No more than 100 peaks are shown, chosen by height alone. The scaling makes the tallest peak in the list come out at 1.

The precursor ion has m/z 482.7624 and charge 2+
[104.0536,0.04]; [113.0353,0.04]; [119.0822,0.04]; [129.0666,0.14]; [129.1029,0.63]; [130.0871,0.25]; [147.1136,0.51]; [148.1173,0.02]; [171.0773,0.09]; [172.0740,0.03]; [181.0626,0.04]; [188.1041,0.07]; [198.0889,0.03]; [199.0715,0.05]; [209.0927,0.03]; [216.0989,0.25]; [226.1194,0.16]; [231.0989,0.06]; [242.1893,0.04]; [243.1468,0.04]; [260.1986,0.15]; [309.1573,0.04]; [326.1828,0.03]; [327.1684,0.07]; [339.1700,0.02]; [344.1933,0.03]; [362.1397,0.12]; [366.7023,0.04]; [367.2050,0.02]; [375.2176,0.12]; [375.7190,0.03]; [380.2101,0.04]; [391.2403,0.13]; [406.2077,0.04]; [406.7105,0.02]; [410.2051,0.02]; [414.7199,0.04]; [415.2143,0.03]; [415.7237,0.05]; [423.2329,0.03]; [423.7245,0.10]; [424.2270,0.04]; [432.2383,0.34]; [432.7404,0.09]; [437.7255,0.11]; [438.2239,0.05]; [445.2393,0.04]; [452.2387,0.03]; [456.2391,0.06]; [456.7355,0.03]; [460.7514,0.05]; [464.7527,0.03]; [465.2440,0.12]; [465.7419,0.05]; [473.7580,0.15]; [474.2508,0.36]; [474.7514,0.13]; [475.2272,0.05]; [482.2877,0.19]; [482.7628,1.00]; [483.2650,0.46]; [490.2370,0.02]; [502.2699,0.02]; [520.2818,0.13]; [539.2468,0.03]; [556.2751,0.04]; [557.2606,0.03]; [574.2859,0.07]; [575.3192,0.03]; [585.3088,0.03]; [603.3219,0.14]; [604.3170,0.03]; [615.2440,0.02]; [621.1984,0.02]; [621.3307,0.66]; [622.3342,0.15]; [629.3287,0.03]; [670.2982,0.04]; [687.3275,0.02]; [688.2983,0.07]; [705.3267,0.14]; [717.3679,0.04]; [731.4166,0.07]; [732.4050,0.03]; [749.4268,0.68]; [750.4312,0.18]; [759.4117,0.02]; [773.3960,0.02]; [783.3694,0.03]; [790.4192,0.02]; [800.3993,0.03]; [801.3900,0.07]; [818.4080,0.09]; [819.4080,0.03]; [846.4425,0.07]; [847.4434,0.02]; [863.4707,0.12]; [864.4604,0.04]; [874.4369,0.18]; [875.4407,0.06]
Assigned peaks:
147.1136	y(1) +K
260.1986	y(2) +L
391.2403	y(3) +M
520.2818	y(4) +E
621.3307	y(5) +T
749.4268	y(6) +K
375.2176	y(6)^2
863.4707	y(7) +N
432.2383	y(7)^2
216.0989	b(2) +TN
344.1933	b(3) +K
445.2393	b(4) +T
574.2859	b(5) +E
705.3267	b(6) +M
818.4080	b(7) +L
129.1029	y(1)-H2O
130.0871	y(1)-NH3
242.1893	y(2)-H2O
502.2699	y(4)-H2O
603.3219	y(5)-H2O
731.4166	y(6)-H2O
732.4050	y(6)-NH3
366.7023	y(6)-NH3^2
846.4425	y(7)-NH3
423.2329	y(7)-H2O^2
423.7245	y(7)-NH3^2
198.0889	b(2)-H2O
199.0715	b(2)-NH3
326.1828	b(3)-H2O
327.1684	b(3)-NH3
556.2751	b(5)-H2O
557.2606	b(5)-NH3
688.2983	b(6)-NH3
800.3993	b(7)-H2O
801.3900	b(7)-NH3
188.1041	a(2)
790.4192	a(7)
473.7580	precursor-H2O^2
474.2508	precursor-NH3^2
482.7628	precursor^2
231.0989	TE internal
243.1468	NK internal
362.1397	TEM internal
475.2272	TEML internal
490.2370	KTEM internal
104.0536	immonium M
148.1173	y(1)+i
367.2050	y(6)-NH3^2+i
375.7190	y(6)^2+i
424.2270	y(7)-NH3^2+i
432.7404	y(7)^2+i
474.7514	precursor-NH3^2+i
483.2650	precursor^2+i
622.3342	y(5)+i
750.4312	y(6)+i
819.4080	b(7)+i
847.4434	y(7)-NH3+i
Peptide matches:
* TNKTEMLK: 0.99
Modified residues: none; Theoretical neutral mass: 963.5059 Da; Mass error: +4.5 ppm; Share of listed intensity explained: 79%; Backbone bonds with an ion: 7 of 7; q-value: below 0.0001; Observed mass: 963.510 Da; Order not shown by the fragments: none

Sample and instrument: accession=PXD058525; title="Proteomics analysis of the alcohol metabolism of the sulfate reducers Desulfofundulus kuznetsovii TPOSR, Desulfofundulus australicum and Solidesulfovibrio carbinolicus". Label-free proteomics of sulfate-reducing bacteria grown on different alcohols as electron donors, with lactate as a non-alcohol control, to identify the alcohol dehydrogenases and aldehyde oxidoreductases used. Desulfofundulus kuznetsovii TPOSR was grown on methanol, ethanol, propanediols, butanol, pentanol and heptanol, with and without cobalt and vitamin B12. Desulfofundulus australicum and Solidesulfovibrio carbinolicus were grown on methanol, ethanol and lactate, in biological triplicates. Sample conditions: material: cells; genotype: wild type; treatment: electron donor: methanol; dose: 20 mM; medium: sulfate basal medium with cobalt and vitamin B12; time: mid-exponential phase. The peptides result from digestion with trypsin. These are HCD spectra acquired on Orbitrap Exploris 480.